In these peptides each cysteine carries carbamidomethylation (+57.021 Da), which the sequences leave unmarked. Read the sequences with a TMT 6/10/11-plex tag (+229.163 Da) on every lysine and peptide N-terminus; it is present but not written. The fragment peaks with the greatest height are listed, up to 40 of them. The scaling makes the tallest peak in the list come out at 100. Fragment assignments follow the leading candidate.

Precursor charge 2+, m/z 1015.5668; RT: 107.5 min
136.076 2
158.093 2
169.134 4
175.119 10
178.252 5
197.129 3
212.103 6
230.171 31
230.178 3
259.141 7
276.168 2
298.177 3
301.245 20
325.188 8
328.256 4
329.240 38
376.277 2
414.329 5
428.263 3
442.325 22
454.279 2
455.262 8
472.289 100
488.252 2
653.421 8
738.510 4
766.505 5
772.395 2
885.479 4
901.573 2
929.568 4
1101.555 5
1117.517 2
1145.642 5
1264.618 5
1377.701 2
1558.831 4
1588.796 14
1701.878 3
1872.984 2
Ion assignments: 175.119 y1 +R, 276.168 y2 +T, 472.289 y4 +PV, 772.395 y7 +NAD, 885.479 y8 +L, 1101.555 y10 +SE, 1264.618 y11 +Y, 1377.701 y12 +L, 1588.796 y14 +PN, 1701.878 y15 +L, 329.240 b1 +V, 442.325 b2 +L, 653.421 b4 +PN, 766.505 b5 +L, 929.568 b6 +Y, 1145.642 b8 +SE, 1558.831 b12, 158.093 y1-NH3, 259.141 y2-NH3, 454.279 y4-H2O, 455.262 y4-NH3, 301.245 a1, 414.329 a2, 738.510 a5, 901.573 a6, 169.134 internal PV-CO, 197.129 internal PV, 212.103 internal PN, 298.177 internal PVT, 325.188 internal LPN, 488.252 internal PNLY, 136.076 Y immonium, 230.171 whole tag
Best hit: VLPNLYSELNADPVTR - 99%
Mass error: +7.1 ppm
Share of listed intensity explained: 95%
Backbone bonds with an ion: 10 of 15
Precursor neutral mass: 2029.119 Da
Order taken from the database: P3-N4, S7-E8, N10-D12, P13-V14

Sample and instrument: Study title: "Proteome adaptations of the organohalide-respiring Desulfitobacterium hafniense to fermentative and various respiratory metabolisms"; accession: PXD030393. Material from Desulfitobacterium hafniense DCB-2 was analysed. Recorded for this sample: strain: DCB-2; material: cells; extract: OFF-Gel peptide fraction; fraction: 02. Proteins were subjected to digestion with trypsin. For these measurements the instrument was Orbitrap Fusion Lumos and fragmentation was done by HCD.